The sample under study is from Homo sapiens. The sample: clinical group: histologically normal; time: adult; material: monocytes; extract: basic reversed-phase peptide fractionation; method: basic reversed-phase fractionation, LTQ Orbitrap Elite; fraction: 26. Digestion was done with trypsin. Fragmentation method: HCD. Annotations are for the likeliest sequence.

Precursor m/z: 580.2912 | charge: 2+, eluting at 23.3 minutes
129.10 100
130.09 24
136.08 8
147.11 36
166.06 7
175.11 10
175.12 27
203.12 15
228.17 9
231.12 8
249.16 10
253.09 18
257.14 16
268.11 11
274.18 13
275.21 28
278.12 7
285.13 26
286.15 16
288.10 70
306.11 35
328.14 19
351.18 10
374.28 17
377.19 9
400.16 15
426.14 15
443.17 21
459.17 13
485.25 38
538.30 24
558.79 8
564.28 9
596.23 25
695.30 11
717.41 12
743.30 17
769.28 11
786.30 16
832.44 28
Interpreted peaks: 147.11 is y1 +K, 275.21 is y2 +K, 374.28 is y3 +V, 717.41 is y6 +IDD, 832.44 is y7 +D, 485.25 is y8^2 +H, 328.14 is b2 +(carb)-FH, 443.17 is b3 +D, 786.30 is b6 +IDD, 129.10 is y1-H2O, 130.09 is y1-NH3, 459.17 is int DIDD
Candidate sequences:
- (carb)-FHDIDDVKK 99%
Mods: carbamylation on the N-terminus
Theoretical neutral mass: 1158.5669 Da
Precursor error: +0.8 ppm
Bonds covered: 6 of 8
Protein's organism: Homo sapiens